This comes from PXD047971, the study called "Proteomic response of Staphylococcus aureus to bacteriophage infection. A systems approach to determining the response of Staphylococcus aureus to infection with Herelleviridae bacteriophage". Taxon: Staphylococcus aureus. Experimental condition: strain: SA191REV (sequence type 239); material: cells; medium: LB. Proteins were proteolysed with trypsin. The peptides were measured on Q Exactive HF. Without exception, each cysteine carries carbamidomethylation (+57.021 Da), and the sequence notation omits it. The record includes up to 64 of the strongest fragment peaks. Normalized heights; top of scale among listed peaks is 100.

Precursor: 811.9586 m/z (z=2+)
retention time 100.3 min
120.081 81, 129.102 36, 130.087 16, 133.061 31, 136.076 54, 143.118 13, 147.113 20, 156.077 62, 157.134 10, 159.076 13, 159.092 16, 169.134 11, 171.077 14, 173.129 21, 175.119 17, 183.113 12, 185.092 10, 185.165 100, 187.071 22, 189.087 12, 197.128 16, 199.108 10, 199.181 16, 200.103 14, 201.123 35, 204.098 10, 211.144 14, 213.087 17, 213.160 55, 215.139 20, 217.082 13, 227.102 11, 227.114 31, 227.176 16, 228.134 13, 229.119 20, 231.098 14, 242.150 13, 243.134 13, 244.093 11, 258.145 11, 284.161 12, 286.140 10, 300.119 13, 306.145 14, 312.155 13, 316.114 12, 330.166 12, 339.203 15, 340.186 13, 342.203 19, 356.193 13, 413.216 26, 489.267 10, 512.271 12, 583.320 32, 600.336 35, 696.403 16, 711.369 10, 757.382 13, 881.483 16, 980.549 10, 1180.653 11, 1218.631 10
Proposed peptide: LVETSLVNAIGISVAH - high, 99%
PTMs: none | Elemental formula: C72H123N19O23 | Theoretical neutral mass: 1621.9039 Da | Bond coverage: 9 of 15 | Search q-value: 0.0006 | Source protein: Pyruvate kinase (pyk, Q99TG5) | Observed mass: 1621.903 Da | Cleavage: one end was not made by the enzyme | Residues whose order the peaks leave open: L1-V2, T4-L6, N8-A9, G11-I12, S13-V14
Fragment ions: y1 at 156.077; a2 at 185.165; b2 at 213.160; y2 at 227.114; internal AIG at 242.150; internal GIS at 258.145; internal VET-H2O at 312.155; internal VET at 330.166; b3 at 342.203; internal NAIG at 356.193; y4 at 413.216; b5-H2O at 512.271; y6 at 583.320; y7 at 696.403; y9 at 881.483; y10 at 980.549